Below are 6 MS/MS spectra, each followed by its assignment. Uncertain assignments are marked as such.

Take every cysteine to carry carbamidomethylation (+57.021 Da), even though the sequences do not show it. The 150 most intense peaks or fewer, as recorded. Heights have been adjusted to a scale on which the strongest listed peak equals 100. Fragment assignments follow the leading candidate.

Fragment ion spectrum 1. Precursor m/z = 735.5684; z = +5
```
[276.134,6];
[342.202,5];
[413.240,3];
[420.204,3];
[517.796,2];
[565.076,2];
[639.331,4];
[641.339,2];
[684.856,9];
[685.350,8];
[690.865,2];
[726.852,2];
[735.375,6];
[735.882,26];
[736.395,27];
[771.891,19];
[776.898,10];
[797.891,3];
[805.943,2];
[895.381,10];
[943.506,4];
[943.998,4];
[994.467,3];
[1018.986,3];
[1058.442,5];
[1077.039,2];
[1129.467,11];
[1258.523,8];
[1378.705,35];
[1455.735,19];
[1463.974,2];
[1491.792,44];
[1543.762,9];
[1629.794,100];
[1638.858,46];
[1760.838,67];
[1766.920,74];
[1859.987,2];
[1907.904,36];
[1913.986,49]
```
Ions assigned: {"641.339": "y11++", "684.856": "y12++", "1455.735": "y13", "771.891": "y14++", "1629.794": "y15", "1760.838": "y16", "1907.904": "y17", "1378.705": "b12", "1491.792": "b13", "1638.858": "b14", "1766.920": "b15", "1913.986": "b16", "276.134": "internal FQ"}
Candidates, best first: {"ITPQERPREGVDIFQFMSSSSSSERPTQHIAR": "highly likely"}
Mods: none; Monoisotopic mass: 3672.8067 Da; Mass error: -0.3 ppm; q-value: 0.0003; Protein match: Ornithine cyclodeaminase (NVIE_014030, A0A060HJE4)

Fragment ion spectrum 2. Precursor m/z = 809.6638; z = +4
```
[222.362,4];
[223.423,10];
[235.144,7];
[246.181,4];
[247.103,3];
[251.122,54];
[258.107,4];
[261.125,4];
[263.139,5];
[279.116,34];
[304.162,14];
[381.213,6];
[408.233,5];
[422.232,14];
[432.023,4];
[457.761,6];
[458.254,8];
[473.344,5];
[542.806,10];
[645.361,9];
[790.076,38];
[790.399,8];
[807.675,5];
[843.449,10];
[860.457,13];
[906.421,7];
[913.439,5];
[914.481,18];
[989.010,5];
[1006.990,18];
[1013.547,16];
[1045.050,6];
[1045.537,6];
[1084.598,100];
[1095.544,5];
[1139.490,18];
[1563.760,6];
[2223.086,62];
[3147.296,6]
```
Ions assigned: {"304.162": "y2", "645.361": "y5", "1084.598": "y9", "542.806": "y9++", "1006.990": "y17++", "2223.086": "y19", "1013.547": "b9", "235.144": "internal YV-CO", "263.139": "internal YV"}
Candidates, best first: {"HKVPFYVAAPLSTFDFESDPKDVVIEER": "about even"}

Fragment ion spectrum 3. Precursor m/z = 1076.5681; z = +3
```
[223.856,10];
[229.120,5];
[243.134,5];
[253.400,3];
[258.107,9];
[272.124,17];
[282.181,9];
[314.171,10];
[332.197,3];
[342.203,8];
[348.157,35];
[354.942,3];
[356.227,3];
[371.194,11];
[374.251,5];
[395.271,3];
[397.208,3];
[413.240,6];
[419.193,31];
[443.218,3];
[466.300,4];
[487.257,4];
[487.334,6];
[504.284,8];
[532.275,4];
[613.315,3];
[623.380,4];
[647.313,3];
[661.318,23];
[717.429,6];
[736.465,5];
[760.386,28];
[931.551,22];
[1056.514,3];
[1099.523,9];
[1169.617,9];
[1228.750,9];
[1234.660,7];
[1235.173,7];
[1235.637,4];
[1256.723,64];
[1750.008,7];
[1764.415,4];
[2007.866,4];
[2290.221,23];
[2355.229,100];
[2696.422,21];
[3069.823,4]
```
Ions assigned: {"374.251": "y3", "487.334": "y4", "717.429": "y6", "931.551": "y8", "1256.723": "y11", "2355.229": "y22", "1234.660": "y23++", "2696.422": "y25", "348.157": "b3", "419.193": "b4", "532.275": "b5", "661.318": "b6", "760.386": "b7", "1169.617": "y22-NH3++", "504.284": "a5", "229.120": "internal EV", "243.134": "internal LE", "272.124": "internal AEA", "282.181": "internal PLA", "314.171": "internal EAL", "342.203": "internal LEV", "413.240": "internal ALEV", "466.300": "internal PLALA"}
Candidates, best first: {"FAEALEVIPLALAENAGM(ox)DPIDTLTELRAK": "highly likely"}
Mods: oxidation on M18; Monoisotopic mass: 3226.6795 Da; Mass error: +0.9 ppm; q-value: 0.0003; Protein match: Archaeal thermosome (thsA, A0A060HVX6)

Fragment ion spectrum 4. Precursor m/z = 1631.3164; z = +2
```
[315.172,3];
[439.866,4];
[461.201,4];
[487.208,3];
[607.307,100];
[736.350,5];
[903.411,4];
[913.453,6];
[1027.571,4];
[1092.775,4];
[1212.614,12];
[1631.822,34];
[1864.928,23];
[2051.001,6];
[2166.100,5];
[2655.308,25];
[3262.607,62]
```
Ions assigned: {"607.307": "y5", "736.350": "y6", "913.453": "b9", "1212.614": "b12", "2655.308": "b25", "461.201": "internal EPSF"}
Candidates, best first: {"ALGLEADKDIADSVSLSELIQDELEPSFEK": "about even"}

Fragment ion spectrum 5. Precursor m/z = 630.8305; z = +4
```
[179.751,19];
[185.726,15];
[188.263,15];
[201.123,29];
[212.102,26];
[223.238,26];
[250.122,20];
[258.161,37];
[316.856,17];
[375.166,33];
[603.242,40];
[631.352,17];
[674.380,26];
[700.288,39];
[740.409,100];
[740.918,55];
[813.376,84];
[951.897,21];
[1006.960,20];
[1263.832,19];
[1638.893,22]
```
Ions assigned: {"740.409": "y12++", "603.242": "b5", "700.288": "b6", "813.376": "b7", "258.161": "a2", "212.102": "internal PN", "375.166": "internal PNY"}
Candidates, best first: {"WVSDDPLVEPNYAEIKEFLKK": "about even"}

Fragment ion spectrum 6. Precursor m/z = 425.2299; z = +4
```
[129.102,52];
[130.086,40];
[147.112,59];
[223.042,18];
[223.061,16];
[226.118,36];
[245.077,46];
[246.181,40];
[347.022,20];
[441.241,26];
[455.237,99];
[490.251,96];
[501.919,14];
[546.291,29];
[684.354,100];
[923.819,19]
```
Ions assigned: {"147.112": "y1", "246.181": "y2", "490.251": "y4", "684.354": "b6", "455.237": "b8++", "129.102": "y1-H2O", "130.086": "y1-NH3", "546.291": "b10-H2O++", "226.118": "internal PQ", "245.077": "internal DE"}
Candidates, best first: {"GGIRYHPQVTVDEVK": "highly likely"}
Mods: none; Monoisotopic mass: 1696.8897 Da; Mass error: +0.5 ppm; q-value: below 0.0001; Protein match: Glutamate dehydrogenase (gdhA, A0A060HPJ2)

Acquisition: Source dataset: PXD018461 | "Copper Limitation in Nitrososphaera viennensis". Sample from Nitrososphaera viennensis EN76. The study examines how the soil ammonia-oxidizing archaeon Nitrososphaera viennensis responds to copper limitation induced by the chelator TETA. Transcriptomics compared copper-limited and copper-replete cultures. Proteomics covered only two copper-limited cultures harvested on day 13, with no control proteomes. The proteins underwent trypsin digestion. Which instrument? Q Exactive Plus. Charge deconvolution was applied to those fragments whose charge was readable.